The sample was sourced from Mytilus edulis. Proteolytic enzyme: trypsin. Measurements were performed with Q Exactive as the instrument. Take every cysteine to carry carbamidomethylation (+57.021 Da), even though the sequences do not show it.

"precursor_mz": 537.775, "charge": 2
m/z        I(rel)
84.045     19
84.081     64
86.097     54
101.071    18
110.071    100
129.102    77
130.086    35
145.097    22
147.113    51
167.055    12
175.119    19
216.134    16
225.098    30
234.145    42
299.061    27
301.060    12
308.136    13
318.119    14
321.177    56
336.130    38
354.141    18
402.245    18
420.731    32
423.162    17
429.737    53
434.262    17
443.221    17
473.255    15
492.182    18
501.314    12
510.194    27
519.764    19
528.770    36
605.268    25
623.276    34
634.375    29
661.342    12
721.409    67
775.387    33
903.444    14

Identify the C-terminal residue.
Lysine [K].

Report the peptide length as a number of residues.
A total of 10 residues.

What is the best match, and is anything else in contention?
ESHSSLLSSK (99%)

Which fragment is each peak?
y1 at 147.113, y2 at 234.145, y3 at 321.177, y4 at 434.262, y6 at 634.375, y7 at 721.409, y8++ at 429.737, y9++ at 473.255, b3 at 354.141, y1-H2O at 129.102, y1-NH3 at 130.086, y2-H2O at 216.134, y8-H2O++ at 420.731, b3-H2O at 336.130, b4-H2O at 423.162, b5-H2O at 510.194, b6-H2O at 623.276, p-H2O++ at 528.770, internal SH at 225.098, Imm-E-H2O at 84.045, Imm-K-NH3 at 84.081, Imm-L/I at 86.097, Imm-H at 110.071
Probably co-isolated: TAQNCVAGVR, charge 2, m/z 538.27; its peaks: y1 at 175.119, y4 at 402.245, y5 at 501.314, y6 at 661.342, y7 at 775.387, y8 at 903.444